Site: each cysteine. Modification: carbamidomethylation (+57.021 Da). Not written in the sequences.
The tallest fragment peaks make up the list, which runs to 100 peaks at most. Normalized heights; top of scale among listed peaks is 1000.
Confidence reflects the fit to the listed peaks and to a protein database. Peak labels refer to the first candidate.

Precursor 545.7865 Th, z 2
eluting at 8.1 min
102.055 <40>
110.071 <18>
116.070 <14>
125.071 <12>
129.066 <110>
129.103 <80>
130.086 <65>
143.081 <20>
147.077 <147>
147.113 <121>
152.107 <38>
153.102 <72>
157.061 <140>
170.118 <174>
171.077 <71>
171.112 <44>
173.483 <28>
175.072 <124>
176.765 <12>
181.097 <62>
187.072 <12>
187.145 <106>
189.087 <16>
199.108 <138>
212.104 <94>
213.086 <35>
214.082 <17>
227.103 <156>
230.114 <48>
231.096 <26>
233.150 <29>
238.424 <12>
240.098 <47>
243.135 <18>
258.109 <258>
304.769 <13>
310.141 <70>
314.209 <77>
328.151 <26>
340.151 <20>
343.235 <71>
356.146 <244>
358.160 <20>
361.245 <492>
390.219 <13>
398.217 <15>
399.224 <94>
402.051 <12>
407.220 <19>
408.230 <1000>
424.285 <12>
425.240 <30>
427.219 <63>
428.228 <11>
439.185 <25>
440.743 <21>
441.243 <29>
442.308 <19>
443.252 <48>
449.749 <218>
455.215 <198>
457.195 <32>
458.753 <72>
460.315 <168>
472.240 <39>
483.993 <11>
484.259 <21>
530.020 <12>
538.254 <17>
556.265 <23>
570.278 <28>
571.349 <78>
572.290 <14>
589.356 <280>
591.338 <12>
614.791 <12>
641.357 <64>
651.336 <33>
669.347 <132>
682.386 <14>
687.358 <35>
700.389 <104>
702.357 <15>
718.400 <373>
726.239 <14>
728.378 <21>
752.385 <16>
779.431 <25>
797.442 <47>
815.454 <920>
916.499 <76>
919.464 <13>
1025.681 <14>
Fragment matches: 147.11 y1 | 361.25 y2 | 460.32 y3 | 589.36 y4 | 718.40 y5 | 815.45 y6 | 408.23 y6^2 | 916.50 y7 | 458.75 y7^2 | 175.07 b2 | 129.10 y1-H2O | 130.09 y1-NH3 | 343.24 y2-H2O | 571.35 y4-H2O | 700.39 y5-H2O | 797.44 y6-H2O | 399.22 y6-H2O^2 | 449.75 y7-H2O^2 | 157.06 b2-H2O | 258.11 b3-H2O | 147.08 a2 | 171.08 int ST-H2O | 171.11 int TP-CO | 181.10 int TP-H2O | 189.09 int ST | 199.11 int TP | 227.10 int PE | 310.14 int TPE-H2O | 314.21 int VK(+86.04) | 328.15 int TPE | 340.15 int EEV-H2O | 356.15 int PEE | 358.16 int EEV | 425.24 int EVK(+86.04)-H2O | 443.25 int EVK(+86.04) | 455.22 int PEEV | 457.20 int TPEE | 572.29 int EEVK(+86.04) | 669.35 int PEEVK(+86.04) | 102.06 imm. E
Peptide call: SSTPEEVK(+86.04)K (90%)
Mods: hydroxyisobutyrylation on K8; Molecular formula: C46H79N11O19; Error: +2.8 ppm; Intensity explained: 80%; Neutral mass: 1089.558 Da; Stretches of unproven order: none

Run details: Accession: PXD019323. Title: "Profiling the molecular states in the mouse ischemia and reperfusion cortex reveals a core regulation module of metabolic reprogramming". The sample was prepared from Mus musculus. The study examines how lactate accumulating during the ischemia stage of ischemic stroke affects brain injury through protein lysine lactylation. Label-free proteome and lactylproteome profiling compared mouse ischemic cortex from sham mice, mice after 6 h ischemia, and mice after 1.5 h ischemia plus 24 h reperfusion, with three replicates per group. The protein sample was treated with trypsin for digestion. The mass spectrometer used was Q Exactive Plus, with HCD as the fragmentation method.